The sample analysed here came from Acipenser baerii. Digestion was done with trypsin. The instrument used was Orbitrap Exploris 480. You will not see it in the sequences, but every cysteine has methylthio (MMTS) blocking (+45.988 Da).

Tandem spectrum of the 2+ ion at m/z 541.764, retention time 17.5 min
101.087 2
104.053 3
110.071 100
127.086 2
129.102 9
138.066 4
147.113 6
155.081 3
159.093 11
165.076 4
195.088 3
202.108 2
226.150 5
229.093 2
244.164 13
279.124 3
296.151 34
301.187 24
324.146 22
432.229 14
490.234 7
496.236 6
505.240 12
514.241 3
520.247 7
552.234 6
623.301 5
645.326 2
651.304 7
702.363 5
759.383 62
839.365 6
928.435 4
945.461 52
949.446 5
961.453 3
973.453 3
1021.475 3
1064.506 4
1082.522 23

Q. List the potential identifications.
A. HWGGNVMGPK
Est. probability: 0.99

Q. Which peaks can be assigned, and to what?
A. H immonium 110.07, y8 759.38, y9 945.46, a2 296.15, y3 301.19, prec 1082.52, b2 324.15, y4 432.23, y2 244.16, W immonium 159.09, y1-H2O 129.10, b6 651.30, b5 552.23, b8 839.37, y1 147.11, y7 702.36, a6 623.30, y9-NH3 928.44, internal GP 155.08, M immonium 104.05, internal GP-CO 127.09, internal GGN 229.09

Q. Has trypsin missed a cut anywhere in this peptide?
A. Zero missed sites.